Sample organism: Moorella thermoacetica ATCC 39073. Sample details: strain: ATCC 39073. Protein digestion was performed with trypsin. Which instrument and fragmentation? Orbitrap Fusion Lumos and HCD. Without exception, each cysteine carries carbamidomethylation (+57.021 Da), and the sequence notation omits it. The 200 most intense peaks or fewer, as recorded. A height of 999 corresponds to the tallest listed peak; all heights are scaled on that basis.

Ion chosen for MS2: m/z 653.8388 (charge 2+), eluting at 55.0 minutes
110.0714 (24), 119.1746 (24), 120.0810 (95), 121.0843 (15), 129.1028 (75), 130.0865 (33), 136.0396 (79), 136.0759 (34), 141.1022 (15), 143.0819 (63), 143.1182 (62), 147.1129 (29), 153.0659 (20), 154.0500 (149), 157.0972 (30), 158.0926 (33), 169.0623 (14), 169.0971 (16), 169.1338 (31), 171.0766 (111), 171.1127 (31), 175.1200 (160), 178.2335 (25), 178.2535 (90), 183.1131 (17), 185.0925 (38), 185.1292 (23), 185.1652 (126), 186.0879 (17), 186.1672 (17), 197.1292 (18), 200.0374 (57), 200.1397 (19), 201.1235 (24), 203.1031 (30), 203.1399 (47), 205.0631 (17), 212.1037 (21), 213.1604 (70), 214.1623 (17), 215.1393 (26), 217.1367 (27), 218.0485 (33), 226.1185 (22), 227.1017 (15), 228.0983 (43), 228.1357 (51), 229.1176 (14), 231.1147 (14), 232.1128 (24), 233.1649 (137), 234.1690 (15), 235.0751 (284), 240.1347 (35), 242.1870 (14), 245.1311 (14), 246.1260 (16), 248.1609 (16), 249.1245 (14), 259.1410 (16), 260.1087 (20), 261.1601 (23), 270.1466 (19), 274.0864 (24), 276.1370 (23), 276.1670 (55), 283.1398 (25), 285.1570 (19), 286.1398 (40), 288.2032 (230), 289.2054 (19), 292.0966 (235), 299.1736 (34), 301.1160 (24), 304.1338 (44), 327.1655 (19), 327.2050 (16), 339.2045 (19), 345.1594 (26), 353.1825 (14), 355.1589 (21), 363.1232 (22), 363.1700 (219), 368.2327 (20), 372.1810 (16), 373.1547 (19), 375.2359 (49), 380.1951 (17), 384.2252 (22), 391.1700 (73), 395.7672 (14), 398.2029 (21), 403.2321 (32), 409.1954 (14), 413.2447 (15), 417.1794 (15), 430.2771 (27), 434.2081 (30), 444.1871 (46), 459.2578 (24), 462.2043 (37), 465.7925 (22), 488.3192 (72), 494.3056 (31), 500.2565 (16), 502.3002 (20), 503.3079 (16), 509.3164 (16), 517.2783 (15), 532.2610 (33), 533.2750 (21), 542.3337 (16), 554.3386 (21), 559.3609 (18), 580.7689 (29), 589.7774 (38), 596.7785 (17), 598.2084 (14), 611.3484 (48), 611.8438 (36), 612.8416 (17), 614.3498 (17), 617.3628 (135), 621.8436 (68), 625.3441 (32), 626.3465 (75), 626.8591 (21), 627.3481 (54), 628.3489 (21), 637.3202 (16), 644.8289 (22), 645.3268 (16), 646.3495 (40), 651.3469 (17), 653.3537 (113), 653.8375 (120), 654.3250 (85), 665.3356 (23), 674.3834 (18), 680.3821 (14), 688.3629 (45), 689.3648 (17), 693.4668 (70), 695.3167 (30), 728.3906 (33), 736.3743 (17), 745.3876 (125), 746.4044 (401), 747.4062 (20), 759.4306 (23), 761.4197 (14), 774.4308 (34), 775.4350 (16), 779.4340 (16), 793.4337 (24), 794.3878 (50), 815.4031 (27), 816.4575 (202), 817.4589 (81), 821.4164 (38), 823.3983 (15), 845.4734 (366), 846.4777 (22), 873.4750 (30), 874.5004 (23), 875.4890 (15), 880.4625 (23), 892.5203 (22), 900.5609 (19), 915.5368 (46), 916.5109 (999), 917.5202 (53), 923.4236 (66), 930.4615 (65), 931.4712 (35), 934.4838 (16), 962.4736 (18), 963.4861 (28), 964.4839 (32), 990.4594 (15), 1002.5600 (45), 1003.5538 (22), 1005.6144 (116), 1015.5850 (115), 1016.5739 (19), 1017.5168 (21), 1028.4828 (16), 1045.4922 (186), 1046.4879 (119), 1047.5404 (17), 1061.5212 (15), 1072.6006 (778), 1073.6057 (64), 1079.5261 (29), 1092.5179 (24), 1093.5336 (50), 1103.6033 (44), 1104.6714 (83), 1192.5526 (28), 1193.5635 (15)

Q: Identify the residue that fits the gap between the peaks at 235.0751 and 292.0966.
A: The match is glycine (G): gap 57.0215, residue mass 57.0215.

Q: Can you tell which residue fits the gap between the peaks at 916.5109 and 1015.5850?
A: Spacing 99.0741 -> valine (V), residue mass 99.0684.

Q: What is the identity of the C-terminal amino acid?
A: Arginine, R.

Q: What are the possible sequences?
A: SM(+15.99)GVAVEELVTR
Match probability: 0.99
Close rivals: n/a

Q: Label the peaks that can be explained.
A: 175.12 = y1, 276.17 = y2, 375.24 = y3, 488.32 = y4, 617.36 = y5, 746.40 = y6, 845.47 = y7, 916.51 = y8, 1015.59 = y9, 1072.60 = y10, 235.08 = b2, 292.10 = b3, 462.20 = b5, 158.09 = y1-NH3, 259.14 = y2-NH3, 728.39 = y6-H2O, 171.08 = b2-CH4SO, 228.10 = b3-CH4SO, 274.09 = b3-H2O, 327.17 = b4-CH4SO, 373.15 = b4-H2O, 398.20 = b5-CH4SO, 444.19 = b5-H2O, 434.21 = a5, 621.84 = prec-CH4SO(2+), 644.83 = prec-H2O(2+), 653.84 = prec(2+), 129.10 = internal-GV-CO, 143.12 = internal-VA-CO, 157.10 = internal-GV, 171.11 = internal-VA, 183.11 = internal-VT-H2O, 185.17 = internal-LV-CO, 201.12 = internal-VT, 205.06 = internal-M(+15.99)G, 213.16 = internal-LV, 228.14 = internal-GVA, 229.12 = internal-VE, 304.13 = internal-M(+15.99)GV, 327.21 = internal-GVAV, 186.17 = internal-LV-CO iso1, 214.16 = internal-LV iso1, 645.33 = prec-H2O(2+) iso1, 747.41 = y6 iso1, 846.48 = y7 iso1, 917.52 = y8 iso1, 1073.61 = y10 iso1

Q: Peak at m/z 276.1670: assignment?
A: That's y2 at m/z 276.1670, in other words the last 2 residues (TR), charge 1+.

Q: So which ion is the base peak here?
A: m/z 916.5109 is due to y8, that is, the last 8 residues (AVEELVTR), charge 1+.

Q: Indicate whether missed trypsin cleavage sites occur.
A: None.